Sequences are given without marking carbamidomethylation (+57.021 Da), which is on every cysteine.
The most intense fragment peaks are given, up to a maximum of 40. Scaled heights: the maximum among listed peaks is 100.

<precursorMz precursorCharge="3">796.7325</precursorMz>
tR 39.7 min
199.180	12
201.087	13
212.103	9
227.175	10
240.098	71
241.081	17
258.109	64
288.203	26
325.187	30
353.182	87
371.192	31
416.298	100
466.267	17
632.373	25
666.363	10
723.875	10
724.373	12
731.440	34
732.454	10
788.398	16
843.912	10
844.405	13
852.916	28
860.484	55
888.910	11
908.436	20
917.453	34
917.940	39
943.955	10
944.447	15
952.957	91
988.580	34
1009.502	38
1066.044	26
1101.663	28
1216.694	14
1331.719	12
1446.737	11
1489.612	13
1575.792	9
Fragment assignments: y_3 +LRK = 416.30, y_5 +TD = 632.37, y_6 +V = 731.44, y_7 +E = 860.48, y_8 +K = 988.58, y_9 +L = 1101.66, y_10 +D = 1216.69, y_11 +D = 1331.72, y_11^2 = 666.36, y_12 +D = 1446.74, y_12^2 = 723.88, y_13 +E = 1575.79, y_13^2 = 788.40, y_14^2 +E = 852.92, y_16^2 +AE = 952.96, y_17^2 +L = 1009.50, y_18^2 +L = 1066.04, b_2 +EQ = 258.11, b_3 +L = 371.19, y_14-18^2 = 843.91, y_14-17^2 = 844.41, y_15-18^2 = 908.44, y_16-18^2 = 943.96, y_16-17^2 = 944.45, b_2-18 = 240.10, b_2-17 = 241.08, b_3-18 = 353.18, b_4-18 = 466.27, internal LL-28 = 199.18, internal AE = 201.09, internal LL = 227.18, y_12^2+i = 724.37
Top candidate: EQLLAEEEDDDLKEVTDLRK
Posterior probability: 99%
PTMs: none; Elemental formula: C100H166N26O41; Backbone bonds with an ion: 14 of 19; Protein's organism: Homo sapiens; Residues whose order the peaks leave open: E1-Q2, A5-E6, T16-D17, L18-K20

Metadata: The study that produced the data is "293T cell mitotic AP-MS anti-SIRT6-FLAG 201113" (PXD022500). Organism of origin: Homo sapiens. Sample details: strain: HEK293T; material: cells; treatment: paclitaxel (mitotic arrest); time: mitosis; medium: DMEM with 10% fetal bovine serum; extract: anti-FLAG immunoprecipitation, in-gel digest. Protein digestion was performed with trypsin. Which instrument and fragmentation? Q Exactive HF and HCD.